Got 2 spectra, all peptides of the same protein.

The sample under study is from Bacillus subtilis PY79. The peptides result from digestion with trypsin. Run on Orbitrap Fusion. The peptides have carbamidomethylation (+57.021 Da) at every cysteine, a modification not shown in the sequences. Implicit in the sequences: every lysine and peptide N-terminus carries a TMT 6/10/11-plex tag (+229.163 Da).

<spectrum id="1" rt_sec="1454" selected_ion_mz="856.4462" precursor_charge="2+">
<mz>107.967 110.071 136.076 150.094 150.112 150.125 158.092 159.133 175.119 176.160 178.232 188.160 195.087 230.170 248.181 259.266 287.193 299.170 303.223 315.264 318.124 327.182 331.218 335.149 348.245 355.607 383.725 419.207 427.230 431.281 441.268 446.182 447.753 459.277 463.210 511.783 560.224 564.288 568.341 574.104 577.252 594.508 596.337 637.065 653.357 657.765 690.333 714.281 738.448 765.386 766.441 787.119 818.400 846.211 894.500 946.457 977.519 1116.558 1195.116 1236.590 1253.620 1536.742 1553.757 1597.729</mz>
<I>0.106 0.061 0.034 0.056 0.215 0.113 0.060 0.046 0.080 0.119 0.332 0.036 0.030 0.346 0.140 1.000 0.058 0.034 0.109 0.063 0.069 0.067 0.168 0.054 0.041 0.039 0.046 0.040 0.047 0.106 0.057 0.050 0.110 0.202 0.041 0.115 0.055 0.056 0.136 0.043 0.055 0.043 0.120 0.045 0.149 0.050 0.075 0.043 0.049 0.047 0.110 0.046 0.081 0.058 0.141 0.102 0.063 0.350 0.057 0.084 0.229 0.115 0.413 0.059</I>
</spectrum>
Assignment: TQHGLQQLNQCR [99%]
Fragment matches: 110.071 [H immonium], 158.092 [y1-NH3], 175.119 [y1], 195.087 [HG internal], 230.170 [tag ion], 299.170 [GLQ internal], 303.223 [a1], 318.124 [y2-NH3], 331.218 [b1], 335.149 [y2], 427.230 [GLQQ internal], 431.281 [a2], 441.268 [b2-H2O], 446.182 [y3-NH3], 447.753 [b6^2], 459.277 [b2], 463.210 [y3], 511.783 [b7^2], 560.224 [y4-NH3], 568.341 [a3], 577.252 [y4], 596.337 [b3], 653.357 [b4], 690.333 [y5], 738.448 [a5], 766.441 [b5], 818.400 [y6], 894.500 [b6], 946.457 [y7], 1116.558 [y9], 1236.590 [y10-NH3], 1253.620 [y10]

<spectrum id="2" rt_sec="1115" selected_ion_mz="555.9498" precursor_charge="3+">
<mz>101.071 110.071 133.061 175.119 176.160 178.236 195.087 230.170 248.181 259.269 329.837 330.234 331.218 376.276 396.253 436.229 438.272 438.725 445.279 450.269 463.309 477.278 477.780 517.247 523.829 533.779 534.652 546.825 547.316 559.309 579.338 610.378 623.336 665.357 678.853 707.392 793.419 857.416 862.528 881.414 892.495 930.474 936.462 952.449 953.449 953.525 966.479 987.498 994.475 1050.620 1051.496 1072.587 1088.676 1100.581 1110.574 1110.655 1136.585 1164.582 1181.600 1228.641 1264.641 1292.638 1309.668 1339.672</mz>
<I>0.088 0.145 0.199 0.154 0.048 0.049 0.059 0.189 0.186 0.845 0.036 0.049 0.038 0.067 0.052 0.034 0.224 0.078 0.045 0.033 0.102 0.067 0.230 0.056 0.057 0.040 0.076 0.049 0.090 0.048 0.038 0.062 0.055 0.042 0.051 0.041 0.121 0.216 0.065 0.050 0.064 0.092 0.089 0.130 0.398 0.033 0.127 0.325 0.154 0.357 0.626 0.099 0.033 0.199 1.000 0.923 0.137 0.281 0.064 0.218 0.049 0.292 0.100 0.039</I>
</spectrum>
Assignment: M(ox)HNTQHGLQQLN [95%]
Fragment matches: 101.071 [Q immonium], 110.071 [H immonium], 133.061 [y1], 230.170 [tag ion], 450.269 [b2-CH4SO], 517.247 [b7-H2O^2], 665.357 [b4-CH4SO], 793.419 [b5-CH4SO], 857.416 [b5], 930.474 [b6-CH4SO], 966.479 [a6], 987.498 [b7-CH4SO], 994.475 [b6], 1051.496 [b7], 1100.581 [b8-CH4SO], 1136.585 [a8], 1164.582 [b8], 1228.641 [b9-CH4SO], 1264.641 [a9], 1292.638 [b9]

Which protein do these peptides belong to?
Uncharacterized protein YxeD (yxeD, P54943).

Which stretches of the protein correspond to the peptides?
MHNTQHGLQQLN (1-12), TQHGLQQLNQCR (4-15).

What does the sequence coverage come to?
Coverage: 15 of 117 residues, 13%.